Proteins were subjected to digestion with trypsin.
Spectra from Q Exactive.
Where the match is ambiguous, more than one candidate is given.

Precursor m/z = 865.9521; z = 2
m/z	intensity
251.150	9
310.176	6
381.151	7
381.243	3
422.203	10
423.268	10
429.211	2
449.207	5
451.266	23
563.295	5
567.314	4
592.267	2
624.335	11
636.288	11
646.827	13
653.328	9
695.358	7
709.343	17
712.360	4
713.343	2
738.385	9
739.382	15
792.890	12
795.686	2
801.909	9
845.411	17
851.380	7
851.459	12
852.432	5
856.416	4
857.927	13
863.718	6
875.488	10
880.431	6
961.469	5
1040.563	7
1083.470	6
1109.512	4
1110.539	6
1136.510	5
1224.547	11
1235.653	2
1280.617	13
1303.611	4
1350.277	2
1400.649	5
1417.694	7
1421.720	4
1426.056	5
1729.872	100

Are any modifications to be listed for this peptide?
None to report.

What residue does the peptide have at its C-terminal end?
Lysine (K).

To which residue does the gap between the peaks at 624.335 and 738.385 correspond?
The gap equals 114.050 and corresponds to asparagine (N), which has a residue mass of 114.043.

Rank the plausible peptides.
TVLHQDWLNGKEYK
Estimated confidence: 99%

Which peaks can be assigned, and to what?
451.27: b4, 709.34: y11^2, 1280.62: y10, 851.46: y7, 792.89: b13^2, 624.34: y5, 423.27: a4, 738.39: y6, 381.15: internal HQD, 1417.69: y11, 310.18: y2, 880.43: b7, 1400.65: y11-NH3, 852.43: a7, 1421.72: b12, 567.31: y4, 429.21: internal NGKE

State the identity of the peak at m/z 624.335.
The peak at m/z 624.335 is the ion y5, which here means the last 5 residues (GKEYK), charge 1+.

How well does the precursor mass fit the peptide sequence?
Referenced to the computed m/z of 865.9467, the error is +6.3 ppm.

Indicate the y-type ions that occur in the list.
y2, y4, y5, y6, y7, y10 and y11.